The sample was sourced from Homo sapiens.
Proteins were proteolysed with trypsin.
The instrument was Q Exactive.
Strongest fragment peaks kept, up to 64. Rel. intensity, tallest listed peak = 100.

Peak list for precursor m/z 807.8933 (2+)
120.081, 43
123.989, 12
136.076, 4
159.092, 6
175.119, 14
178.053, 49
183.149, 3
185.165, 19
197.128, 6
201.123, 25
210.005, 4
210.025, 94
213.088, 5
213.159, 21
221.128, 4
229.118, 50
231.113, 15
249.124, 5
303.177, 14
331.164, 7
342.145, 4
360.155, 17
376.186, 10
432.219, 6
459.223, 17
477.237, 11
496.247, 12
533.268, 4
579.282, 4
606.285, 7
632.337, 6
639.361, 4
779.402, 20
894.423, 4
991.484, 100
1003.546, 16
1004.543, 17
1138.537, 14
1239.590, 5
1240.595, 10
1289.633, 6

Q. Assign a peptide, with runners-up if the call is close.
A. VEFTFPDFVTEGAR
Probability: 0.99

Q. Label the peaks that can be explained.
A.
* 175.119 = y1
* 303.177 = y3
* 432.219 = y4
* 533.268 = y5
* 632.337 = y6
* 779.402 = y7
* 894.423 = y8
* 991.484 = y9
* 496.247 = y9²⁺
* 1138.537 = y10
* 1239.590 = y11
* 229.118 = b2
* 376.186 = b3
* 477.237 = b4
* 459.223 = b4-H2O
* 606.285 = b5-H2O
* 201.123 = a2
* 213.088 = int(PD)
* 221.128 = int(FT-CO)
* 231.113 = int(FT-H2O)
* 249.124 = int(FT)
* 360.155 = int(FPD)
* 120.081 = F immonium

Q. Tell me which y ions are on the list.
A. y1, y3, y4, y5, y6, y7, y8, y9, y10 and y11.